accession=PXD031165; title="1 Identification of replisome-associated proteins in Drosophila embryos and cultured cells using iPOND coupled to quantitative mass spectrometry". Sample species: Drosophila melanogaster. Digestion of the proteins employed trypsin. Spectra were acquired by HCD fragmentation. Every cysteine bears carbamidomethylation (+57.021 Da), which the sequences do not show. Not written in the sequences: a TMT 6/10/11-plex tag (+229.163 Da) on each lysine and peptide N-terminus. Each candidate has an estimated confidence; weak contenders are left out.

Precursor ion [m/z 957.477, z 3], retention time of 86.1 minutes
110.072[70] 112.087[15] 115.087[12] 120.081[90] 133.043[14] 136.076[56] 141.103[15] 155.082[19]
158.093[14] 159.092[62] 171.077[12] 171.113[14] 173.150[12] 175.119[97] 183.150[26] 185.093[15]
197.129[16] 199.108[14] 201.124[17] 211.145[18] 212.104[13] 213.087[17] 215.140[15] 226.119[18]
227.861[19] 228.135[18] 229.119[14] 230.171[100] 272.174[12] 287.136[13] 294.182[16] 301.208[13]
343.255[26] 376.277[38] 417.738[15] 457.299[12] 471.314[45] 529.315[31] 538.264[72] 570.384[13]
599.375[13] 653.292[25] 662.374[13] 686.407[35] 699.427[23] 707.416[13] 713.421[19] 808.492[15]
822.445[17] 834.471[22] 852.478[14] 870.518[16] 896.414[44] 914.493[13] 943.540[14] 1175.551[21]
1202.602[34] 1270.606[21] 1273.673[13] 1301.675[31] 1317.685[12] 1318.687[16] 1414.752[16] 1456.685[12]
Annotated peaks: 175.12 y1; 226.12 y3++; 538.26 y4; 653.29 y5; 896.41 y8; 1270.61 y11; 1456.69 y12; 343.26 b1; 471.31 b2; 599.38 b3; 713.42 b4; 914.49 b6; 1202.60 b10; 1301.68 b11; 1414.75 b12; 158.09 y1-NH3; 287.14 y2-NH3; 1273.67 a11; 171.11 internal-IG; 228.14 internal-NI; 112.09 R-NH3 immonium; 120.08 F immonium; 159.09 W immonium; 230.17 whole tag
Top hit: LQQNSNSGSGVLWFNIGSVDSFER [99%]
Modifications: only the fixed ones
Formula: C123[13C]4H193N34[15N]O41
Calculated monoisotopic mass: 2869.4198 Da
Share of listed intensity explained: 52%